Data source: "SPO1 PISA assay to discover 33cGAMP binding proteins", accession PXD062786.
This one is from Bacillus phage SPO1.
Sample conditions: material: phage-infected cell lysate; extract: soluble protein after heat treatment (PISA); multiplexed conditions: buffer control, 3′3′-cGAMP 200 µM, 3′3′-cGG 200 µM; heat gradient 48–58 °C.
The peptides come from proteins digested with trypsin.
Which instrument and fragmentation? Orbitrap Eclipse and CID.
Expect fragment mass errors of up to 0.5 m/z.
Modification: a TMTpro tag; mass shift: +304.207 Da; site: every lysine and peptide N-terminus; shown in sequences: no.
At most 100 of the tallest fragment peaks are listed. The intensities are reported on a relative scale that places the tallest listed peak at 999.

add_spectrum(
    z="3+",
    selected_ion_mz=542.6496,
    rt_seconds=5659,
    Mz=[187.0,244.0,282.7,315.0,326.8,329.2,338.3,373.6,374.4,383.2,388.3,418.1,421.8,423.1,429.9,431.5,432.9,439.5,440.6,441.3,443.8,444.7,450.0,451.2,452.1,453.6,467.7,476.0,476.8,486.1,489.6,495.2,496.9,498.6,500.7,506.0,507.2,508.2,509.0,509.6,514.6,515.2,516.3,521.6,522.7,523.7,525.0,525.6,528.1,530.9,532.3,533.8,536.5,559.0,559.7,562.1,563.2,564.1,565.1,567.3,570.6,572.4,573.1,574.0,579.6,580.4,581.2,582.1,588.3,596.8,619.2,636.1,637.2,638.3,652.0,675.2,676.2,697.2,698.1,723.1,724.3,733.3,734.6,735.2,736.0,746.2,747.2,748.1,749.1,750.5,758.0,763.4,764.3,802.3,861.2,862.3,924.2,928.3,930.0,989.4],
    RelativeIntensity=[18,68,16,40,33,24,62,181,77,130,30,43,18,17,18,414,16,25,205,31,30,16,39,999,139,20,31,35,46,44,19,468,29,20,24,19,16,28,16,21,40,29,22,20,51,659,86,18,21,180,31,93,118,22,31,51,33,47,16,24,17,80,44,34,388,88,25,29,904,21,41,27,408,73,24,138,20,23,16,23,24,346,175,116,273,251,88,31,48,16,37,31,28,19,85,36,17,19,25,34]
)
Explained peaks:
451.2 → y1 +K
637.2 → y3 +GE
383.2 → y4^2 +Q
440.6 → y5^2 +D
476.0 → y6^2 +A
418.1 → b1 +L
675.2 → b4 +GSL
746.2 → b5 +A
373.6 → b5^2
861.2 → b6 +D
431.5 → b6^2
989.4 → b7 +Q
495.2 → b7^2
523.7 → b8^2 +G
588.3 → b9^2 +E
619.2 → y3-H2O
536.5 → parent-H2O^3
452.1 → y1 13C
638.3 → y3 13C
676.2 → b4 13C
747.2 → b5 13C
Peptide candidates:
- LGSLADQGEK - 99%
Chemical formula: C58[13C]14H122N14[15N]4O23
Precursor error: -0.7 ppm
Explained intensity: 59%
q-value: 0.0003
Species: Bacillus phage
Neutral mass: 1624.927 Da
Residues the ladder does not order: G2-L4